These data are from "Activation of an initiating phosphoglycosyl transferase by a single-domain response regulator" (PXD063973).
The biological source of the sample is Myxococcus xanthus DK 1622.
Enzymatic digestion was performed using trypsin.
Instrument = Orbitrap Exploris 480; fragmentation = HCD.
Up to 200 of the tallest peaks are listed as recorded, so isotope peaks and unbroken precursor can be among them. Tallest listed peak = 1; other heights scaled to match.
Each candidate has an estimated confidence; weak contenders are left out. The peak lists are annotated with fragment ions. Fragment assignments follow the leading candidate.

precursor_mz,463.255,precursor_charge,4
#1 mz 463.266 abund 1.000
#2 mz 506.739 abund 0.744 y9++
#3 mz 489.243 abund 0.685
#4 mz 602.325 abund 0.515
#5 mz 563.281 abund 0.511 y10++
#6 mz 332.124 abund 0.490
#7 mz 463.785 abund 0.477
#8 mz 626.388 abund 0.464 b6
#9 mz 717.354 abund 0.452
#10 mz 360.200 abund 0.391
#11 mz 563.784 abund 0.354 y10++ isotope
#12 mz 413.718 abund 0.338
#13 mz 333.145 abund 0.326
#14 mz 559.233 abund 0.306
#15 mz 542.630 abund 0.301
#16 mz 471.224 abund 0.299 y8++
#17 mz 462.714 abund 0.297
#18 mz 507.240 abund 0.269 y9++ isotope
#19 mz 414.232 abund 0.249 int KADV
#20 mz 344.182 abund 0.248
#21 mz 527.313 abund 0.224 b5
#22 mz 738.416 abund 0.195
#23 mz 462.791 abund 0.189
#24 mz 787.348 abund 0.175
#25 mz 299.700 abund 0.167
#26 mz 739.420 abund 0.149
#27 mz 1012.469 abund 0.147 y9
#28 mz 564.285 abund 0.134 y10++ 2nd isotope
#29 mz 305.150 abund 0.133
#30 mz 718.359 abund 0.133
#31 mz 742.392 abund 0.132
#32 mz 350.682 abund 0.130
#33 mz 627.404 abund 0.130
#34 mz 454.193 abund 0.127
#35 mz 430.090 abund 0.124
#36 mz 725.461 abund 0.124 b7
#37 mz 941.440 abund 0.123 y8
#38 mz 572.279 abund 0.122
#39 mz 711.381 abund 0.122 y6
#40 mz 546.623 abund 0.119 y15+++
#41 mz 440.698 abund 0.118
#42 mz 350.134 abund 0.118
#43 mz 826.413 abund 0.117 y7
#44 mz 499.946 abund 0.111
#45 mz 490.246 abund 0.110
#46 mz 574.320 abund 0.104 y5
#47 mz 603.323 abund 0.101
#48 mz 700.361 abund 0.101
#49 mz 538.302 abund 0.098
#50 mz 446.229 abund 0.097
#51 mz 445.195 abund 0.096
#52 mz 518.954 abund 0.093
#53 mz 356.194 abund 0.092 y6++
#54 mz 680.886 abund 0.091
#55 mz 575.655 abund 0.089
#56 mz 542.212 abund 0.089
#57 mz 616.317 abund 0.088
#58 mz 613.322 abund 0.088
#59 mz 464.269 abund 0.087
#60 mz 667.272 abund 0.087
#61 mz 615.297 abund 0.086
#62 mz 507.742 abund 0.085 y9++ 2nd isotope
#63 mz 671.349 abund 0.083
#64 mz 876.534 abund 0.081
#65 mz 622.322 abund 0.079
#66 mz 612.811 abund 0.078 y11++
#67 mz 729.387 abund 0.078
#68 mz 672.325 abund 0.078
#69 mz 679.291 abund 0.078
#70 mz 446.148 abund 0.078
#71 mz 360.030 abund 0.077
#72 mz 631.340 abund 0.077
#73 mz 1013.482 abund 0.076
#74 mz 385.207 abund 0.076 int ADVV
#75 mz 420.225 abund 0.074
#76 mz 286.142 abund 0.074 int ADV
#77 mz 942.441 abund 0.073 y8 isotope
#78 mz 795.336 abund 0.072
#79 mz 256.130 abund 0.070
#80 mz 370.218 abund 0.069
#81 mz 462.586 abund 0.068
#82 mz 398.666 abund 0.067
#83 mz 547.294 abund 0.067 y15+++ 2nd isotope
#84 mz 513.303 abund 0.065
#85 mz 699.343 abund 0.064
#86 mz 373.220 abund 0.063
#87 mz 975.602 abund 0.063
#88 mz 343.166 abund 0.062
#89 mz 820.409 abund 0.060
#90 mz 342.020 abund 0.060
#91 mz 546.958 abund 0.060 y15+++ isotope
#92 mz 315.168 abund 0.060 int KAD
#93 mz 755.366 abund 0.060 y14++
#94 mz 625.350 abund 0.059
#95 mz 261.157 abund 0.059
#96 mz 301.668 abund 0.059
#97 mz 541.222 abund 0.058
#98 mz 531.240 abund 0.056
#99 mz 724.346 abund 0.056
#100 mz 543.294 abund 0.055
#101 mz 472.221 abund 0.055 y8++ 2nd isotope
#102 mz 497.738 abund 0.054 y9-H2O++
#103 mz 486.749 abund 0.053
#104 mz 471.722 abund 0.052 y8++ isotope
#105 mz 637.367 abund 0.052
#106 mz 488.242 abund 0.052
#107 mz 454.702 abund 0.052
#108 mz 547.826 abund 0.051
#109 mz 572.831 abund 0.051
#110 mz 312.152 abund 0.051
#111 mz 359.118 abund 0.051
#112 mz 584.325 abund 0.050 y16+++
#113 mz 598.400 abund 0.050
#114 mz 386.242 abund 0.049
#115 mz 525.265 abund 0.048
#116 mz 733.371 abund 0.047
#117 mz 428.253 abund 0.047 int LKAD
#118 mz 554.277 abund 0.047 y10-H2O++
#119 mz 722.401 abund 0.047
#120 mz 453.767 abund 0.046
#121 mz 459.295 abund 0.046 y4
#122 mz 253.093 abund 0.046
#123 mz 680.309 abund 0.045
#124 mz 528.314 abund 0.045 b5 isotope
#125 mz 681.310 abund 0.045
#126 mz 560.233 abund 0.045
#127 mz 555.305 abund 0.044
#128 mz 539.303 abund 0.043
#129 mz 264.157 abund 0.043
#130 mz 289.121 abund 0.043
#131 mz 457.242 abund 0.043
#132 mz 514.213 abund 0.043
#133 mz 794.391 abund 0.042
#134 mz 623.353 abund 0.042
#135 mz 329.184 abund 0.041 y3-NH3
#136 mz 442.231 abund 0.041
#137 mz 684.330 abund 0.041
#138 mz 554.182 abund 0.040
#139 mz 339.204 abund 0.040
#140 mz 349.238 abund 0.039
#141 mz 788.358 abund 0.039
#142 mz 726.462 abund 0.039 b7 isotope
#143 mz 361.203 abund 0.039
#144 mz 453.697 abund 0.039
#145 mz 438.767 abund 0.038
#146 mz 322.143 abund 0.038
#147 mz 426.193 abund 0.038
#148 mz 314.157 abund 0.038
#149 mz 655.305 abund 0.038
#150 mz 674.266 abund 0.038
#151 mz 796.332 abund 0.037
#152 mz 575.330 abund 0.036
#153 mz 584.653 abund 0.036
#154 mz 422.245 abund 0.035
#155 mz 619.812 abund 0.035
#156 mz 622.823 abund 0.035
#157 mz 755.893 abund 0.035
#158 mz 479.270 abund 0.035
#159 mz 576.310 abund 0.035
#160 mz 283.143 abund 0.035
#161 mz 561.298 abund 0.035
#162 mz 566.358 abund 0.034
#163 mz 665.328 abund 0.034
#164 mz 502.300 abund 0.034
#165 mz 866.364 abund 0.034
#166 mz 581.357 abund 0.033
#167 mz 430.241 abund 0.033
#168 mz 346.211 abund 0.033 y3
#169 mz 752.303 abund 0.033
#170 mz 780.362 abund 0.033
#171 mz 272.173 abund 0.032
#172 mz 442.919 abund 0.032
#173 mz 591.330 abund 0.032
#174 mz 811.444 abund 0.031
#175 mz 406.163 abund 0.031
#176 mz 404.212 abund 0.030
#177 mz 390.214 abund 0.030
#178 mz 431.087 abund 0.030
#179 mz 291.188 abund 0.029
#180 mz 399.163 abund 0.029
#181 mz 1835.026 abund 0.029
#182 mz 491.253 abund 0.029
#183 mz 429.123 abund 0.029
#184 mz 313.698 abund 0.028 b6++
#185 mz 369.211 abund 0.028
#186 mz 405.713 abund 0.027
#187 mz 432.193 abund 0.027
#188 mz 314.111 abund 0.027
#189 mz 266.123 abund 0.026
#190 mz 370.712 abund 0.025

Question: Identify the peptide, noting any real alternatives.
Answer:
1. VLKADVVIADDHDIQAK	0.99

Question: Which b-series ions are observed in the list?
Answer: b5, b6 and b7.

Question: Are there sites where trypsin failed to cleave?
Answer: Yes: after K3 (1 in all).